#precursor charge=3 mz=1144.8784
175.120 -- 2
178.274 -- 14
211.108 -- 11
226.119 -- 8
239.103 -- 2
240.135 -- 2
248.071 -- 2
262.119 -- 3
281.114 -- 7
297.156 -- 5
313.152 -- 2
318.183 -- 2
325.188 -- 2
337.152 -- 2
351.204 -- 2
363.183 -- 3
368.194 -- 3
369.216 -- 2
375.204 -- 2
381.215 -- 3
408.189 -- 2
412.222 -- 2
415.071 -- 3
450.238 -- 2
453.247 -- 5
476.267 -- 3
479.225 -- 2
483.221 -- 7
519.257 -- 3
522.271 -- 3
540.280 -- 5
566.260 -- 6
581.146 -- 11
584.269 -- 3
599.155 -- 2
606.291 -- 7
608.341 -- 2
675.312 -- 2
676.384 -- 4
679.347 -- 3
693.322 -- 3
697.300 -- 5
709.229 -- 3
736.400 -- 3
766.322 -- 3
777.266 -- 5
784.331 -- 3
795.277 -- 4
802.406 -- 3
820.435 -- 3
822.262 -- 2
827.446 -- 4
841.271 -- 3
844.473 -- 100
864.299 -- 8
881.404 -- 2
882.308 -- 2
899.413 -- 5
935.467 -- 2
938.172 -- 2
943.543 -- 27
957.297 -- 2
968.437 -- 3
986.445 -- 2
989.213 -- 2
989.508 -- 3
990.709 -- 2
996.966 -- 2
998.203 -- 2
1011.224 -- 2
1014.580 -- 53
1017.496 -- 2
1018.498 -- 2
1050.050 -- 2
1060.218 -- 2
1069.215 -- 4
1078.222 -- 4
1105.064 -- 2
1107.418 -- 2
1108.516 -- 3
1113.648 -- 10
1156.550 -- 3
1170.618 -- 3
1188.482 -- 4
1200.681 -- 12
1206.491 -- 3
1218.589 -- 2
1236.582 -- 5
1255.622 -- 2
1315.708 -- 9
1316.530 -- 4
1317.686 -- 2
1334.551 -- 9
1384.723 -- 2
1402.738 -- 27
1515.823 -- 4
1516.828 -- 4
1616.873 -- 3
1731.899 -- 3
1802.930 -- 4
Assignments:
* 175.120 = y1
* 363.183 = y3
* 476.267 = y4
* 676.384 = y6
* 844.473 = y8
* 943.543 = y9
* 1014.580 = y10
* 1113.648 = y11
* 1200.681 = y12
* 1315.708 = y13
* 1402.738 = y14
* 1515.823 = y15
* 1616.873 = y16
* 1731.899 = y17
* 1802.930 = y18
* 1050.050 = y21²⁺
* 248.071 = b2
* 415.071 = b3
* 599.155 = b5
* 795.277 = b7
* 882.308 = b8
* 1107.418 = b10
* 1206.491 = b11
* 1334.551 = b12
* 827.446 = y8-NH3
* 1384.723 = y14-H2O
* 1105.064 = y22-H2O²⁺
* 581.146 = b5-H2O
* 697.300 = b7-H3PO4
* 777.266 = b7-H2O
* 784.331 = b8-H3PO4
* 864.299 = b8-H2O
* 1108.516 = b11-H3PO4
* 1188.482 = b11-H2O
* 1236.582 = b12-H3PO4
* 1316.530 = b12-H2O
* 226.119 = internal PQ
* 297.156 = internal PQA
* 313.152 = internal SPQ
* 325.188 = internal PQV
* 368.194 = internal PQAA
* 369.216 = internal PASL
* 381.215 = internal PSPV
* 412.222 = internal VSPQ
* 453.247 = internal PQVQ
* 483.221 = internal PQAAD
* 584.269 = internal PQAADT
* 608.341 = internal PVSPQV
* 1516.828 = y15 iso1
Putative peptide: SC[Carbamidomethyl]S[Phospho]PSPVSPQVQPQAADTISDSVAVPASLLGMR
Probability correct: 85%
Alternative assignments: S[Phospho]C[Carbamidomethyl]SPSPVSPQVQPQAADTISDSVAVPASLLGMR (5%); SC[Carbamidomethyl]SPS[Phospho]PVSPQVQPQAADTISDSVAVPASLLGMR (5%)
The fragments leave the site open.
Backbone bonds with an ion: 23 of 32
Precursor neutral mass: 3431.613 Da
Order taken from the database: S1-C2, P4-S5, P6-V7, P9-Q10, P13-A15, P26-A27, S28-L29, G31-M32

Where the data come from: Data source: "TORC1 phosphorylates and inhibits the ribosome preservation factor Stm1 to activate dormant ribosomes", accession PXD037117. Species listed for the study: Saccharomyces cerevisiae and Homo sapiens. Sample details: extract: phosphopeptides (Fe(III)-IMAC enrichment). MS used: Orbitrap Fusion Lumos.